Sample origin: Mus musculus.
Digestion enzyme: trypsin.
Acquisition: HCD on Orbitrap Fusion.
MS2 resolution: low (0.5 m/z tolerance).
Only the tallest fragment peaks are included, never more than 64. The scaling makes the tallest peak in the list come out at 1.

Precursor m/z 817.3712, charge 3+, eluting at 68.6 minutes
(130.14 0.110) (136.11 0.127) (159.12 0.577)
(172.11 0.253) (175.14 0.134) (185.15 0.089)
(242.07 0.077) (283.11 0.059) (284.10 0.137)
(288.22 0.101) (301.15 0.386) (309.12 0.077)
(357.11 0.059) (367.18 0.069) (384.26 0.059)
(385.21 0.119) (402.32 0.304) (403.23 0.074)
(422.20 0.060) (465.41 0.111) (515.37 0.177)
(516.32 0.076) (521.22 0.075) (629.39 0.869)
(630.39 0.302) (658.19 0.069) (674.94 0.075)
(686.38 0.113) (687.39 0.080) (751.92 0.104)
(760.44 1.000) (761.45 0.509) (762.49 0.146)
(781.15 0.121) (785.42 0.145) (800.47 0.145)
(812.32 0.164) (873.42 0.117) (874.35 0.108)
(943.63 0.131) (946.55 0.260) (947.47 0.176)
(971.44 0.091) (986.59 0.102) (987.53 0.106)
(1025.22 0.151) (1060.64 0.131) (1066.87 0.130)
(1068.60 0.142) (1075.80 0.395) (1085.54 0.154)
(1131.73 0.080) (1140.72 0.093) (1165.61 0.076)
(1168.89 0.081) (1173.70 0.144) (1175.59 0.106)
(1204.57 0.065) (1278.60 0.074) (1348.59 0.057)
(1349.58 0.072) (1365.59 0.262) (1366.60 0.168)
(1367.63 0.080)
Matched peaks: y1 +R (175.14), y2 +L (288.22), y3 +N (402.32), y4 +I (515.37), y5 +N (629.39), y6 +M (760.44), y7 +W (946.55), y8 +N (1060.64), y9 +D (1175.59), y10 +C (1278.60), y11 +S (1365.59), y16(2+) (943.63), y18(2+) +TY (1075.80), y20(2+) +GE (1168.89), b2 +NG (172.11), b3 +E (301.15), b8 (873.42), b9 +L (986.59), b10 +V (1085.54), y11-NH3 (1348.59), b3-NH3 (284.10), b4-NH3 or y3-NH3 (385.21), y17(2+) or b18(2+) (1025.22), Imm-Y (136.11), Imm-W (159.12), y3+i (403.23), y4+i (516.32), y5+i (630.39), y6+i (761.45), y7+i (947.47), y11+i (1366.60)
Interpretation: NGETYNGHLVSCDNWMNINLR 99%
Molecular formula: C103H156N32O34S2
Matched intensity: 70%
Organism: Mus musculus